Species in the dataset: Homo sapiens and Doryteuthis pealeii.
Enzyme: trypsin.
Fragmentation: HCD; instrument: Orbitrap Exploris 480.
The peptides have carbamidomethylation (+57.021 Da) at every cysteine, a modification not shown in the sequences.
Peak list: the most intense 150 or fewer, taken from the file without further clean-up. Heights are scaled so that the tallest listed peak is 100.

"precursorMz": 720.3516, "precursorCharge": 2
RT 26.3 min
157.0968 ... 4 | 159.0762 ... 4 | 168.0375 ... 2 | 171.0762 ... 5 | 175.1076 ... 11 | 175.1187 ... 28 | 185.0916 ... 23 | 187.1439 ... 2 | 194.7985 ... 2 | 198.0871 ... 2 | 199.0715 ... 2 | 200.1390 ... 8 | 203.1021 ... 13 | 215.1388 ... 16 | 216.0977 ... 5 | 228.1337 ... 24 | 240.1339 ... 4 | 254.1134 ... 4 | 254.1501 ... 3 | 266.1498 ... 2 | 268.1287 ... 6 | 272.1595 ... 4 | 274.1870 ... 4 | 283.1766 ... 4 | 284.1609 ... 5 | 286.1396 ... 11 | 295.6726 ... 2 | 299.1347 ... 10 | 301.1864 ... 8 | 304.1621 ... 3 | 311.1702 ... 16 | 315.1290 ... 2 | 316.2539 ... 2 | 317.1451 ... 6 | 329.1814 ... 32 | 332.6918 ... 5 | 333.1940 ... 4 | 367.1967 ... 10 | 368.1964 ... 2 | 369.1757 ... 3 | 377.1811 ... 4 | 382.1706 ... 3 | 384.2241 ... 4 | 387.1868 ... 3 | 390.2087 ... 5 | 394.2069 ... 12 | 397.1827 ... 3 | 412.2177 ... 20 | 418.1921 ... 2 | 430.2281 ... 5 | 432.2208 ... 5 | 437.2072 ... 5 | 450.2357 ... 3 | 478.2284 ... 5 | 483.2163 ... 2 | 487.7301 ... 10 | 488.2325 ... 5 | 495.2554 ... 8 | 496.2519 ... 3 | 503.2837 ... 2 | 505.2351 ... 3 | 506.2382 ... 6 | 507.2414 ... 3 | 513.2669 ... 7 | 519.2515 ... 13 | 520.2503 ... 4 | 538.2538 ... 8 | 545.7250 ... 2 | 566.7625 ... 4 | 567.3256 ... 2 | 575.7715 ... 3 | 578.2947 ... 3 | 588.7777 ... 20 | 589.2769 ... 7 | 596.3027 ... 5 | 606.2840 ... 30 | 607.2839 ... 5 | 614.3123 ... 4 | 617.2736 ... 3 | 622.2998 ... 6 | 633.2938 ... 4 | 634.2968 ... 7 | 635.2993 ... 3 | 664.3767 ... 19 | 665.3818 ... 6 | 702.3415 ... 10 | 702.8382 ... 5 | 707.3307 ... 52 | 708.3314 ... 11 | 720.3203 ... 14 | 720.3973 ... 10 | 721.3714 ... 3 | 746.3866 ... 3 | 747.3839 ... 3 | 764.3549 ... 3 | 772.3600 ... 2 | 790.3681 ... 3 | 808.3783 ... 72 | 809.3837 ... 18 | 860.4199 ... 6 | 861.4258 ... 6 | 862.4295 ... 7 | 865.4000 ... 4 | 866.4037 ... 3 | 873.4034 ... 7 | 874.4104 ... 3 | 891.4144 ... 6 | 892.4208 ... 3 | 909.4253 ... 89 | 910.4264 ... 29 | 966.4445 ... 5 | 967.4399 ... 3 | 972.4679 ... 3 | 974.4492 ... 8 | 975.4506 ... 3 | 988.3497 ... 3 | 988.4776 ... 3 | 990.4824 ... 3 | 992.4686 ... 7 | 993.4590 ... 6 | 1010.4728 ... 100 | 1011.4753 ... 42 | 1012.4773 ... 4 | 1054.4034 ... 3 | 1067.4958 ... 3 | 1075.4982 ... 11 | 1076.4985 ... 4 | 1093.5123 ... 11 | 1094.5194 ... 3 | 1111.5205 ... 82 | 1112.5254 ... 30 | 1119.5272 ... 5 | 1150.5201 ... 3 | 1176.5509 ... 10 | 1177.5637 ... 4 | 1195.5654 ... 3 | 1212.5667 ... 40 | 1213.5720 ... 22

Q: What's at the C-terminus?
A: Arginine, R.

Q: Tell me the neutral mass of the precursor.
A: Mass (neutral) 1438.689 Da, computed as (m/z − 1.00728) × 2.

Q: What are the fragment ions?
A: internal TT-CO = 175.11, y1 = 175.12, internal TT-H2O = 185.09, internal IT-CO = 187.14, internal SQ-H2O = 198.09, a3 = 200.14, internal TT = 203.10, internal IT = 215.14, internal SQ = 216.10, b3 = 228.13, internal GIT-H2O = 254.15, internal GIT = 272.16, a4 = 301.19, y2 = 304.16, b4-H2O = 311.17, b4 = 329.18, b5-H2O = 412.22, b5 = 430.23, y3 = 432.22, b6-H2O = 513.27, y4 = 519.25, y4 M+1 = 520.25, y5 = 606.28, y5 M+1 = 607.28, b7-H2O = 614.31, y6 = 707.33, y6 M+1 = 708.33, y7-H2O = 790.37, y7 = 808.38, y7 M+1 = 809.38, y8-H2O = 891.41, y8-H2O M+1 = 892.42, y8 = 909.43, y8 M+1 = 910.43, y9-H2O = 992.47, y9 = 1010.47, y9 M+1 = 1011.48, y9 M+2 = 1012.48, y10-H2O = 1093.51, y10-H2O M+1 = 1094.52, y10 = 1111.52, y10 M+1 = 1112.53, y11 = 1212.57, y11 M+1 = 1213.57

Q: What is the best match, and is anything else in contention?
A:
  GGITTTTTTSSQER, probability 99%